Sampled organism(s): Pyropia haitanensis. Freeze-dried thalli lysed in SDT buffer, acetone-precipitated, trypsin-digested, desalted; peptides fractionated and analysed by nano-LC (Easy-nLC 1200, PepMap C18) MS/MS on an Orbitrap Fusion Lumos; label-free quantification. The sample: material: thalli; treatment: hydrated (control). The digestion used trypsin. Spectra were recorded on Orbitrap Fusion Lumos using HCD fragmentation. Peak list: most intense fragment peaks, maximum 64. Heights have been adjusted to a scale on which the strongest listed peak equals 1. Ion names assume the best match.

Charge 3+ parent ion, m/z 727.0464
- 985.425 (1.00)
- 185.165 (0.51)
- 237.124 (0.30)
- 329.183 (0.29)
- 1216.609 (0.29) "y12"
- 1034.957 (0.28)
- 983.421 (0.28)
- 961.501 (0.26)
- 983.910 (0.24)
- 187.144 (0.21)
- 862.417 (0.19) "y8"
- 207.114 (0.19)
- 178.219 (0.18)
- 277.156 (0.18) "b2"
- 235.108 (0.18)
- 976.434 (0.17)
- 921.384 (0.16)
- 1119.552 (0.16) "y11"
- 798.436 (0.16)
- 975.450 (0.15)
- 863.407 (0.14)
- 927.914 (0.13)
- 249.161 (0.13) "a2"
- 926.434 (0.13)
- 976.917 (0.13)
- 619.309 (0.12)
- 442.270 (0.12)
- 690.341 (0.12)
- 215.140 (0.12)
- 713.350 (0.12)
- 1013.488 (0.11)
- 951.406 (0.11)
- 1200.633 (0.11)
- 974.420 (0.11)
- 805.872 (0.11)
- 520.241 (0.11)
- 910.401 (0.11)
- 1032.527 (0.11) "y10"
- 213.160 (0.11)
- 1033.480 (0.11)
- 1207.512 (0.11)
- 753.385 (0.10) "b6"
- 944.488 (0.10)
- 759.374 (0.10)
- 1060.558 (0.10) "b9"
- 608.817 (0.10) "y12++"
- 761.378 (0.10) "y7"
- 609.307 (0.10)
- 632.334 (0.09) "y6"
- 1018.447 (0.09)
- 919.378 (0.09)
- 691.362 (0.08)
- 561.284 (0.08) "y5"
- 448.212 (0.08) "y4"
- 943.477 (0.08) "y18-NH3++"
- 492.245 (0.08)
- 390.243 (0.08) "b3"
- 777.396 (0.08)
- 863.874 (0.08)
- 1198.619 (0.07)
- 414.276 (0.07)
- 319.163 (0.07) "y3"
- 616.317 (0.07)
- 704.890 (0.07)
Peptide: IYLYAEPLPSGLTEAIEDGK
Conf.: confident
Molecular formula: C100H155N21O33
Calculated monoisotopic mass: 2178.1096 Da
Error: +3.6 ppm
Bonds covered: 12 of 19
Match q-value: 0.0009
Measured neutral mass: 2178.117 Da
Residues the ladder does not order: I1-Y2, Y4-E6, P7-L8, G11-L12, D18-K20